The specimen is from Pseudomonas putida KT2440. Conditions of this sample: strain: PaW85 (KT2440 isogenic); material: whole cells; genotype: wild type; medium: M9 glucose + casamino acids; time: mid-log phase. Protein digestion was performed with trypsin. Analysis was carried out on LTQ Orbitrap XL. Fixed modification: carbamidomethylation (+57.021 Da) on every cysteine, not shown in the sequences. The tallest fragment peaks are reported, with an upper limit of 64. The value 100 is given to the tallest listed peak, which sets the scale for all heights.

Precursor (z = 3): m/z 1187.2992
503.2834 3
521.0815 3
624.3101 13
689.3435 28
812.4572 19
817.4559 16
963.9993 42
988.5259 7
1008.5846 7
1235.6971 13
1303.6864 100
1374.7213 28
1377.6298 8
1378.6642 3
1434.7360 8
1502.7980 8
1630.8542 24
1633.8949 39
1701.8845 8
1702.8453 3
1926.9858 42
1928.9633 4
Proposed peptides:
  AQVTLKGNPVQVNGNLPQAGAQAPAFSLVGEGLADK: 0.90
Modifications: none
Elemental formula: C156H255N45O50
Error: -1.0 ppm
Intensity explained: 90%
Backbone bonds with an ion: 12 of 35
Source protein: Thiol peroxidase (tpx, Q88GY0)
Species: Pseudomonas putida
Observed mass: 3558.876 Da
Explained peaks:
* 503.2834 = y5
* 689.3435 = y7
* 812.4572 = b8
* 817.4559 = b16++
* 963.9993 = y20++
* 988.5259 = y10
* 1008.5846 = b10
* 1235.6971 = b12
* 1303.6864 = y13
* 1374.7213 = y14
* 1502.7980 = y15
* 1630.8542 = y17
* 1633.8949 = b16
* 1701.8845 = y18
* 1926.9858 = y20